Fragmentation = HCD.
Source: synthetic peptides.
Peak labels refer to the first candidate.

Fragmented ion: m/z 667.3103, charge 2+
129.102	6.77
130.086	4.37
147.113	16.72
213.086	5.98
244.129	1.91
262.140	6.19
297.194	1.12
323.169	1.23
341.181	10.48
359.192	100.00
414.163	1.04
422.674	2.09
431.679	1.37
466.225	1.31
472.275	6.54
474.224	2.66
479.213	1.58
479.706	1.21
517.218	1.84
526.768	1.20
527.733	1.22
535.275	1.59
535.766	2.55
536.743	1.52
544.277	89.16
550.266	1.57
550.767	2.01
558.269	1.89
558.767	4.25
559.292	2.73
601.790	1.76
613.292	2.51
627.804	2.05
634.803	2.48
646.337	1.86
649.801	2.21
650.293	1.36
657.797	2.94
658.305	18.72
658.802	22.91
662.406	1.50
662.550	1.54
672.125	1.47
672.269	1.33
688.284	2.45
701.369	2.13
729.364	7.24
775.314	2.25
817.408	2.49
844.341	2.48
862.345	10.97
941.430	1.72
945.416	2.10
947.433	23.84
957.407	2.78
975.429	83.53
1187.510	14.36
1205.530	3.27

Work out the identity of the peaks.
147.113 -> y1 +K | 262.140 -> y2 +D | 359.192 -> y3 +P | 472.275 -> y4 +L | 646.337 -> y6 +SS | 817.408 -> y8 +GN | 544.277 -> y10++ +NR | 601.790 -> y11++ +D | 517.218 -> b4 | 688.284 -> b6 +GN | 775.314 -> b7 +S | 862.345 -> b8 +S | 431.679 -> b8++ | 975.429 -> b9 +L | 536.743 -> b10++ +P | 1187.510 -> b11 +D | 129.102 -> y1-H2O | 130.086 -> y1-NH3 | 244.129 -> y2-H2O | 341.181 -> y3-H2O | 535.275 -> y10-H2O++ | 535.766 -> y10-NH3++ | 844.341 -> b8-H2O | 422.674 -> b8-H2O++ | 479.213 -> b9-H2O++ | 479.706 -> b9-NH3++ | 947.433 -> a9 | 658.305 -> parent-H2O++ | 658.802 -> parent-NH3++ | 213.086 -> PD internal

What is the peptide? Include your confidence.
MDNRGNSSLPDK, 99%

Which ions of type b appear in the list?
b4, b6, b7, b8, b9, b10 and b11.

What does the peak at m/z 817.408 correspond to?
Peak m/z 817.408 -> y8: the last 8 residues (GNSSLPDK), charge 1+.

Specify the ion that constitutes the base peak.
The peak at m/z 359.192 is the ion y3, which here means the last 3 residues (PDK), charge 1+.